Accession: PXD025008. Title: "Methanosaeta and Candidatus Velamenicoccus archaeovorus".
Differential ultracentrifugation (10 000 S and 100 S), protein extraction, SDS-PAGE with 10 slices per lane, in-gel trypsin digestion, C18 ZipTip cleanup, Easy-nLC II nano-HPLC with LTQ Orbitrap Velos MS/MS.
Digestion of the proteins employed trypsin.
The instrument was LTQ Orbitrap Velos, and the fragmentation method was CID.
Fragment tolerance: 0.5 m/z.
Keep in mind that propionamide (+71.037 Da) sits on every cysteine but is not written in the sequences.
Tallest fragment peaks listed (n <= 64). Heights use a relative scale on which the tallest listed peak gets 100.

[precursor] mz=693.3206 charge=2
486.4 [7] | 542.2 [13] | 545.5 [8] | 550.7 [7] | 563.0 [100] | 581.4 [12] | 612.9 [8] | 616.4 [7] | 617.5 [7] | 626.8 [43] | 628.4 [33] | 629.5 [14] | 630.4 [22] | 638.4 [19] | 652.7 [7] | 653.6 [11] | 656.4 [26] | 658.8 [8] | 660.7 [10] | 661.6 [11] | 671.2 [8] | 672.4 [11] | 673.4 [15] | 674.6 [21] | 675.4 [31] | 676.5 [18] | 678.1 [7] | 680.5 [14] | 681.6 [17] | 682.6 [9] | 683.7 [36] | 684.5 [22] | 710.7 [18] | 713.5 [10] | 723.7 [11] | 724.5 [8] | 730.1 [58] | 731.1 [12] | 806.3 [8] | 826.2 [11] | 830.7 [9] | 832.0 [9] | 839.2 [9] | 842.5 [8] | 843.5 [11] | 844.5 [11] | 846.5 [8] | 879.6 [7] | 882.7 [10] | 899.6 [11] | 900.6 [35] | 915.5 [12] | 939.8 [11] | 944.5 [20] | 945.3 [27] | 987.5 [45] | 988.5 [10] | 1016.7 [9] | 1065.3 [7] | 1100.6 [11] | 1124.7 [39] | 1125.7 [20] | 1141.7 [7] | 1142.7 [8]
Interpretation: GDIISGLGMAHAED, 99%
Calculated monoisotopic mass: 1384.6293 Da | Bond coverage: 9 of 13 | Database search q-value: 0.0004
Fragment assignments: 542.2 [y5], 673.4 [y6], 730.1 [y7], 843.5 [y8], 900.6 [y9], 987.5 [y10], 1100.6 [y11], 550.7 [y11++], 486.4 [b5], 656.4 [b7], 713.5 [b8], 915.5 [b10], 626.8 [b13++], 638.4 [b7-H2O], 731.1 [y7 isotope], 988.5 [y10 isotope]